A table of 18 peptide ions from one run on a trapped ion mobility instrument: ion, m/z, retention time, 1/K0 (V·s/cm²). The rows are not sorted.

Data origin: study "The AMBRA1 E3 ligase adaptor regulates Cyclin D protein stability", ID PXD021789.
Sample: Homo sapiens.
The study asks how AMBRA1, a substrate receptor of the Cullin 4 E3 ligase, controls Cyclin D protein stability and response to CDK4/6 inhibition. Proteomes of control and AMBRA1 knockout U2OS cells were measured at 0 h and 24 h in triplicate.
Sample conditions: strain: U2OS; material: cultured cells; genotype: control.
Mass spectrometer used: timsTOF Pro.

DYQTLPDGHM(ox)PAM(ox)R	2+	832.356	9.7	1.044
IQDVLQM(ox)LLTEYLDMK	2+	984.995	42.6	1.186
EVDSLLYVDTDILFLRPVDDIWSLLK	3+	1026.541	46.9	1.095
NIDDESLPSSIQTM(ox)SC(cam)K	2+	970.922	16.4	1.137
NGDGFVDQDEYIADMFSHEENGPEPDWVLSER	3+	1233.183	33.0	1.124
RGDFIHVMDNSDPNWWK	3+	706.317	23.2	0.890
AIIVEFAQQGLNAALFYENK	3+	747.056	35.1	1.013
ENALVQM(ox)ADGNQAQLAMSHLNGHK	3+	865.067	18.3	1.008
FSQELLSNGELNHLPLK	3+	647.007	23.8	0.913
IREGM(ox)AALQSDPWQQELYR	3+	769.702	20.4	0.932
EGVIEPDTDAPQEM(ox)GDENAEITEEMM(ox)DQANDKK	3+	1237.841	19.4	1.103
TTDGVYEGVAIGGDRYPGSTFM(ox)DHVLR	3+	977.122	21.7	1.143
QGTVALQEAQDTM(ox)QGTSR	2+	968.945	10.8	1.129
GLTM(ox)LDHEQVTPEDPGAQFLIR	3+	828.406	24.2	0.955
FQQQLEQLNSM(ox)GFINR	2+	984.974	21.0	1.161
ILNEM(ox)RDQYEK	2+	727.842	6.3	1.001
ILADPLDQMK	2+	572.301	15.5	0.908
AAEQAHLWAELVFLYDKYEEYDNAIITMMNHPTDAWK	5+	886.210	43.8	1.017